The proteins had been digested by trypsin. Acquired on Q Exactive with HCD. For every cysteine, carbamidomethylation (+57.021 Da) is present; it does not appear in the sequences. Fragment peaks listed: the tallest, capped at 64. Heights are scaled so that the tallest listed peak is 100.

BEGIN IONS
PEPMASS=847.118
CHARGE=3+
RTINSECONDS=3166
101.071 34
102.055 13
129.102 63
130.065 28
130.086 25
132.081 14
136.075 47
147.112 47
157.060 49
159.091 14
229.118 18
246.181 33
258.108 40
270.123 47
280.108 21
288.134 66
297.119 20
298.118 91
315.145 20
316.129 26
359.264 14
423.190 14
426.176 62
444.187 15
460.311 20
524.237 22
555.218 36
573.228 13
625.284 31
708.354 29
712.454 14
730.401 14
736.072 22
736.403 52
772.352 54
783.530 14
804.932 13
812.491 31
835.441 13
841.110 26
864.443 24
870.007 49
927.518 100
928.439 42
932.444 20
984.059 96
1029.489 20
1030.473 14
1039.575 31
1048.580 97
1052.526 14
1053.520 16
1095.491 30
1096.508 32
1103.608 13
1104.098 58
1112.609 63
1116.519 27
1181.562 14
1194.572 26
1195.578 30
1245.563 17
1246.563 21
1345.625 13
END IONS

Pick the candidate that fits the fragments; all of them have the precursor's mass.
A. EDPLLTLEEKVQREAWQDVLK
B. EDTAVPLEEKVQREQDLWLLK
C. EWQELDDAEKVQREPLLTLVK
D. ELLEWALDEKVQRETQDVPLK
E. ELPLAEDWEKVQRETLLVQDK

C; EWQELDDAEKVQREPLLTLVK.

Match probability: 0.99
Annotation: 101.071: imm. Q; 102.055: a1; 129.102: y1-H2O; 130.086: y1-NH3; 147.112: y1; 159.091: imm. W; 229.118: int(LD); 246.181: y2; 258.108: int(QE); 288.134: a2; 298.118: b2-H2O; 315.145: int(WQ); 316.129: b2; 359.264: y3; 426.176: b3-H2O; 444.187: b3; 460.311: y4; 555.218: b4-H2O; 573.228: b4; 712.454: y12++; 783.530: y7; 812.491: y14++; 841.110: p-H2O+++; 870.007: y15++; 927.518: y16++; 984.059: y17++; 1039.575: y18-H2O++; 1048.580: y18++; 1103.608: y19-H2O++; 1104.098: y19-NH3++; 1112.609: y19++